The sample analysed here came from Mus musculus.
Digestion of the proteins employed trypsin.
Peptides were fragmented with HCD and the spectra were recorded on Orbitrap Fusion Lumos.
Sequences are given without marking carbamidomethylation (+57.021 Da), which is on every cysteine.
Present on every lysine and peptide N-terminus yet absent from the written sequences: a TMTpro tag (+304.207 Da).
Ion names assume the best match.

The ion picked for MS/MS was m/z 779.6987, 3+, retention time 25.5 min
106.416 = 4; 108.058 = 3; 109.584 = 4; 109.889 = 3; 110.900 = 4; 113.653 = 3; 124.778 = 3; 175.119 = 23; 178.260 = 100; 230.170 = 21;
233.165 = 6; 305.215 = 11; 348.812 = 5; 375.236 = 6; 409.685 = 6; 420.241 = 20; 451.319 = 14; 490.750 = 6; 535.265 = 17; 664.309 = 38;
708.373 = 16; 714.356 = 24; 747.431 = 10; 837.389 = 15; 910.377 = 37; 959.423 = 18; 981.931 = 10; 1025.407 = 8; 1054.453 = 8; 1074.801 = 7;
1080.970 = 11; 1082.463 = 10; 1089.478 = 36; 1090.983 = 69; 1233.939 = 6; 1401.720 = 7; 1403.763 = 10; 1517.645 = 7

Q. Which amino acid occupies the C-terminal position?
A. Arginine, symbol R.

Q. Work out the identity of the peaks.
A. {"y1+": 175.119, "y3+": 375.236, "y4+": 535.265, "y5+": 664.309, "y7+": 910.377, "y8+": 1025.407, "y13++": 959.423, "b1+": 420.241, "b7++": 714.356, "b9++": 837.389, "b11++": 981.931, "tag ion": 305.215}

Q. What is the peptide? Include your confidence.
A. DGKNCEDMDECSIR [0.99]

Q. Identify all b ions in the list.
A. b1, b7, b9 and b11.

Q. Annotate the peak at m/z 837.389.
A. m/z 837.389 is assigned as b9++, that is, the first 9 residues (DGKNCEDMD), charge 2+.